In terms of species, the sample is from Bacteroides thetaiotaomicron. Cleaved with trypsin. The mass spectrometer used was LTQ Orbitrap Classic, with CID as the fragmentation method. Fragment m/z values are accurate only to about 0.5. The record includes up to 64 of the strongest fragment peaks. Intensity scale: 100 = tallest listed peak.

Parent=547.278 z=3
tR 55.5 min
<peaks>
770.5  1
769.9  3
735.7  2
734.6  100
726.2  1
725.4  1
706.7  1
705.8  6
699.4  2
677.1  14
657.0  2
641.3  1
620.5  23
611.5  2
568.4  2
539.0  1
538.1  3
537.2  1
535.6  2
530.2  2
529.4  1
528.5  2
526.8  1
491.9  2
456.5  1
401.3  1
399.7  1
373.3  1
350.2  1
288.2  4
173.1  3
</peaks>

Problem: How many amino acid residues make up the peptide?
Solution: Residues: 16.

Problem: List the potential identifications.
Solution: TADIEQALVMGAHGAR (0.99)

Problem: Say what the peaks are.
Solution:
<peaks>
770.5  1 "?"
769.9  3 "y15^2+"
735.7  2 "?"
734.6  100 "y14^2+"
726.2  1 "?"
725.4  1 "?"
706.7  1 "?"
705.8  6 "?"
699.4  2 "?"
677.1  14 "y13^2+"
657.0  2 "?"
641.3  1 "?"
620.5  23 "y12^2+"
611.5  2 "y12-H2O^2+"
568.4  2 "?"
539.0  1 "?"
538.1  3 "?"
537.2  1 "?"
535.6  2 "?"
530.2  2 "b5"
529.4  1 "?"
528.5  2 "?"
526.8  1 "?"
491.9  2 "y10^2+"
456.5  1 "?"
401.3  1 "?"
399.7  1 "?"
373.3  1 "?"
350.2  1 "?"
288.2  4 "b3"
173.1  3 "b2"
</peaks>